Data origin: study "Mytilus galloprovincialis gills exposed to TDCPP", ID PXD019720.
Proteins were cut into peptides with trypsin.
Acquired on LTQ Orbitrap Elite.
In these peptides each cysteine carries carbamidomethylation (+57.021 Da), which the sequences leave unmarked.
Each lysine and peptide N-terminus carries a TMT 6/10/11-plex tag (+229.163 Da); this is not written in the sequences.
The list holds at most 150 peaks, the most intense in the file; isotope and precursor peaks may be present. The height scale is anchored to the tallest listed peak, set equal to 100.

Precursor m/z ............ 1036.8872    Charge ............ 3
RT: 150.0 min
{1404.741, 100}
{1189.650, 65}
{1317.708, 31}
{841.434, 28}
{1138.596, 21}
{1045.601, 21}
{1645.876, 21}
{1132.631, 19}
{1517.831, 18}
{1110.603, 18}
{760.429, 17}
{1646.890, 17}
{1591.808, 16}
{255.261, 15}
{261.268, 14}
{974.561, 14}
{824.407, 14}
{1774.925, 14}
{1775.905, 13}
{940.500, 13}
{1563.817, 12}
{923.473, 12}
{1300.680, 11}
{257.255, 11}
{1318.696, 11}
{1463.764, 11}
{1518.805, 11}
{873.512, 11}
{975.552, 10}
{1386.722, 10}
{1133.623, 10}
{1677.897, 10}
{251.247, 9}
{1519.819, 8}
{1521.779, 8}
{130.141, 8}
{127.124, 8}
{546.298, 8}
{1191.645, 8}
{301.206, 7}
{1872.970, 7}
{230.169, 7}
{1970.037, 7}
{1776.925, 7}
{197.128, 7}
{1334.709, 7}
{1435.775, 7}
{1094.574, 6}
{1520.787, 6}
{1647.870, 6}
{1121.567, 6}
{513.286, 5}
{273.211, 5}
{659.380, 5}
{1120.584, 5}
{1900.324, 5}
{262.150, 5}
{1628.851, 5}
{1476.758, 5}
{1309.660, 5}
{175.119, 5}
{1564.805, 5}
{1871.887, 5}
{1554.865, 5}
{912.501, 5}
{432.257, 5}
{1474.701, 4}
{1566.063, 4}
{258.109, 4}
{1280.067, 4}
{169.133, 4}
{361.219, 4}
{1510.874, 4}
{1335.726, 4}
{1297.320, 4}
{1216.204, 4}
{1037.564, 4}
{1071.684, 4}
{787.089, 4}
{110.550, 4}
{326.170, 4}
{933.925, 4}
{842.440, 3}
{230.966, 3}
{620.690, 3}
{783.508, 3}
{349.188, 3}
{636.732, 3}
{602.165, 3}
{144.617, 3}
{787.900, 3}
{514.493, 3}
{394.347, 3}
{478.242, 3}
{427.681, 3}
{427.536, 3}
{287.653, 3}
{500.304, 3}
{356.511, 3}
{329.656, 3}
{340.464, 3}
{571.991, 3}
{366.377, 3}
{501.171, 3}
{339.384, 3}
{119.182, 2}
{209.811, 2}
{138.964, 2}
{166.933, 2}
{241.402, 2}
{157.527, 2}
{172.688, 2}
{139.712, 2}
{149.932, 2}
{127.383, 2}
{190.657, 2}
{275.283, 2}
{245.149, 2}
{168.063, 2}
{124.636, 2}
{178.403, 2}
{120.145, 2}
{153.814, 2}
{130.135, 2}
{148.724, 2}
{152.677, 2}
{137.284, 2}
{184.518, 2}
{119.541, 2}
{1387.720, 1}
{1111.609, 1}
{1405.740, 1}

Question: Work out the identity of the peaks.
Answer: 175.119: y(1), 262.150: y(2), 361.219: y(3), 432.257: y(4), 546.298: y(5), 659.380: y(6), 760.429: y(7), 873.512: y(8), 974.561: y(9), 1045.601: y(10), 1132.631: y(11), 1189.650: y(12), 1317.708: y(13), 1404.741: y(14), 1517.831: y(15), 1645.876: y(17), 1774.925: y(18), 301.206: b(1), 513.286: b(3), 841.434: b(6), 940.500: b(7), 1138.596: b(9), 1463.764: b(12), 1520.787: b(13), 1300.680: y(13)-NH3, 1386.722: y(14)-H2O, 1628.851: y(17)-NH3, 824.407: b(6)-NH3, 923.473: b(7)-NH3, 1120.584: b(9)-H2O, 1121.567: b(9)-NH3, 787.900: b(14)-NH3++, 273.211: a(1), 912.501: a(7), 1110.603: a(9), 1435.775: a(12), 169.133: internal VP-CO, 197.128: internal VP, 258.109: internal EGA, 326.170: internal PVE, 230.169: whole tag, 127.124: reporter, 130.135: reporter, 130.141: reporter, 842.440: b(6) M+1, 1111.609: a(9) M+1, 1387.720: y(14)-H2O M+1, 1405.740: y(14) M+1, 1521.779: b(13) M+1, 1646.890: y(17) M+1

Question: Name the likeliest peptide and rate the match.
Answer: APDRGDVPTPVEGALSQGSATLTLNAVSR
Confidence: confident
Not ruled out: none in contention

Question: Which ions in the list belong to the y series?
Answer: y1, y2, y3, y4, y5, y6, y7, y8, y9, y10, y11, y12, y13, y14, y15, y17 and y18.